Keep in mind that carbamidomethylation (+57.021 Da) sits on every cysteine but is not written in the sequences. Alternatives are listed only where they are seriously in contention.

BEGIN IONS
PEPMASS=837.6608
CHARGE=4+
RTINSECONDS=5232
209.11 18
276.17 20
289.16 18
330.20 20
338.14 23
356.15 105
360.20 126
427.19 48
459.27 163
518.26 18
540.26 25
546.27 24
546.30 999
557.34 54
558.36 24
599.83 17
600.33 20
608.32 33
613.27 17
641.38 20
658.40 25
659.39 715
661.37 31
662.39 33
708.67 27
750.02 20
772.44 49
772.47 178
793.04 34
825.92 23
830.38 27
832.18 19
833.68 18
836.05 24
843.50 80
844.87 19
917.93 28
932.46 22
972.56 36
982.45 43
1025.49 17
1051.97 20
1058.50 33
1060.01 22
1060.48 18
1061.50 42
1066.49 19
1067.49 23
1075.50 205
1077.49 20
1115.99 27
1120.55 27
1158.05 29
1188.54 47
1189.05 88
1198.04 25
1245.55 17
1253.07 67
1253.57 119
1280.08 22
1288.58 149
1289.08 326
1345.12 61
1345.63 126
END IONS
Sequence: KFPAITNCTSIDWYHEWPEEALISVANR (confident)
Mods: only the fixed ones
Monoisotopic mass: 3346.6081 Da
Precursor error: +1.8 ppm
Bond coverage: 20 of 27
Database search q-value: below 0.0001
Neutral mass: 3346.614 Da
Order taken from the database: K1-F2, P3-I5, I11-Y14, P18-E19
Peak annotations:
- y2, 289.16
- y3, 360.20
- y4, 459.27
- y5, 546.30
- y6, 659.39
- y6^2, 330.20
- y7, 772.47
- y8, 843.50
- y9, 972.56
- y11^2, 599.83
- y14^2, 825.92
- y19^2, 1158.05
- y22^2, 1345.63
- b2, 276.17
- b5, 557.34
- b6, 658.40
- b7, 772.44
- b8, 932.46
- b10, 1120.55
- b15^2, 917.93
- b16^2, 982.45
- b17^2, 1075.50
- b19^2, 1188.54
- b20^2, 1253.07
- b21^2, 1288.58
- b22^2, 1345.12
- b27^3, 1058.50
- y6-H2O, 641.38
- b11-H2O^2, 608.32
- b17-H2O^2, 1066.49
- b21-NH3^2, 1280.08
- PEE-H2O internal, 338.14
- PEE internal, 356.15
- PEEA internal, 427.19
- y11^2 13C, 600.33
- b19^2 13C, 1189.05
- b20^2 13C, 1253.57
- b21^2 13C, 1289.08

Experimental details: The specimen is from Adineta vaga. Experimental condition: material: whole animal soluble protein extract. Protease used: trypsin. Measured on timsTOF Pro.